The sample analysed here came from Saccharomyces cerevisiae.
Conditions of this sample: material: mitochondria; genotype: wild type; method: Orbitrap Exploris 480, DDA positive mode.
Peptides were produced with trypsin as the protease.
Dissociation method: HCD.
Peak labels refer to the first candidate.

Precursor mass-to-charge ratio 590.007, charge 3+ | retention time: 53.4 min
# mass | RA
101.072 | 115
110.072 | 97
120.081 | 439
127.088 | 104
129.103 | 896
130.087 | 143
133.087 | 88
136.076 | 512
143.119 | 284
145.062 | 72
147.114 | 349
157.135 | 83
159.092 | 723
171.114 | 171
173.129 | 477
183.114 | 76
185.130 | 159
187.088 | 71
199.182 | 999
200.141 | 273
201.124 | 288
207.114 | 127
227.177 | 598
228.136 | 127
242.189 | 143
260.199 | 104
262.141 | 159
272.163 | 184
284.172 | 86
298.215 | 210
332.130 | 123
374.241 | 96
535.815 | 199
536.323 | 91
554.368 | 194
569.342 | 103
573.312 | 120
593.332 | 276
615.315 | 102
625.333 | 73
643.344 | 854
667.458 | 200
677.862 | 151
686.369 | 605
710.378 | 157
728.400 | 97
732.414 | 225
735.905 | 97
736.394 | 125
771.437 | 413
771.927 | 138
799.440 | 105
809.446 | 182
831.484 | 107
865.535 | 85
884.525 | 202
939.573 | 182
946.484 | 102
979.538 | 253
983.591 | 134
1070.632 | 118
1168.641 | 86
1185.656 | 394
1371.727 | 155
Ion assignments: y1 +K (147.11), y2 +I (260.20), y3 +N (374.24), y6 +PGD (643.34), y7 +K (771.44), y8 +I (884.53), y9 +V (983.59), y10 +S (1070.63), y10 2+ (535.82), y11 +N[Deamidated] (1185.66), y11 2+ (593.33), y12 +W (1371.73), y12 2+ (686.37), y13 2+ +V (735.91), b2 +IL (227.18), b3 +A (298.22), y1-H2O (129.10), y1-NH3 (130.09), y2-H2O (242.19), y6-H2O (625.33), y11-NH3 (1168.64), y12-NH3 2+ (677.86), a2 (199.18), int. AV-CO (143.12), int. LA-CO (157.14), int. AV (171.11), int. LA (185.13), int. NI-CO (200.14), int. NI (228.14), immonium W (159.09)
Peptide: ILAVWN[Deamidated]SVIKPGDNIK
Confidence in the match: 99%
Chemical formula: C82H134N20O23
Theoretical neutral mass: 1766.9931 Da
Bond coverage: 12 of 15
From protein: Meiotic sister-chromatid recombination protein 6, mitochondrial (MSC6, Q08818)
Location: 355-370
Protein's organism: Saccharomyces cerevisiae
Measured neutral mass: 1766.999 Da
Residues the ladder does not order: P11-D13